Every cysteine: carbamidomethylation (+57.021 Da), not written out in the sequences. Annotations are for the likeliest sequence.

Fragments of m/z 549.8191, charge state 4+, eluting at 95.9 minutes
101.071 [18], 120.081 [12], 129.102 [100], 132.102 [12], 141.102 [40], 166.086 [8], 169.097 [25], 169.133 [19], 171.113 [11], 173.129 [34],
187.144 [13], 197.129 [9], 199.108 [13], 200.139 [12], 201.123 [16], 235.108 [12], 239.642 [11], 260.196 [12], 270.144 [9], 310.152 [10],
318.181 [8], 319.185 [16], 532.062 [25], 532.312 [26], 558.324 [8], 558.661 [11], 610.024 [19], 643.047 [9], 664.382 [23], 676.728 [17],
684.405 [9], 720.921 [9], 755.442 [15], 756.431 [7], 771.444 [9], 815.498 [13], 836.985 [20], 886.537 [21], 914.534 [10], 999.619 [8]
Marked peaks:
132.102: y1 +L
260.196: y2 +K
815.498: y7
886.537: y8 +A
999.619: y9 +L
664.382: y12++ +AEQ
720.921: y13++ +I
771.444: y14++ +T
914.534: y17++ +SAK
610.024: y17+++
643.047: y18+++ +V
676.728: y19+++ +T
532.062: y20++++ +P
169.097: b2 +AP
270.144: b3 +T
756.431: b8
319.185: b7-H2O++
141.102: a2
101.071: Q immonium
532.312: y20++++ isotope
Matches:
1) APTVSAKTIAEQLAEKINAKL	0.99
Formula: C97H170N26O31
Error: -2.4 ppm
Explained intensity: 48%
Cleavages seen: 12 of 20
Organism: Homo sapiens
Measured neutral mass: 2195.247 Da
Order not shown by the fragments: S5-K7, A10-Q12, E15-A19

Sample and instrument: Species of origin: Homo sapiens. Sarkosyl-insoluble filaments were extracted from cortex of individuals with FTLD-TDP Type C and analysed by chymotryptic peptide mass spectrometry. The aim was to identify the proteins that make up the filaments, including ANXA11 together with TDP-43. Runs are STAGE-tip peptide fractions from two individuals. The sample: material: prefrontal cortex, sarkosyl-insoluble filament extract; clinical group: FTLD-TDP type C; extract: sarkosyl-insoluble, chymotrypsin digest; fraction: 3. Proteins were proteolysed with chymotrypsin. Run on Q Exactive Plus, fragmented with HCD.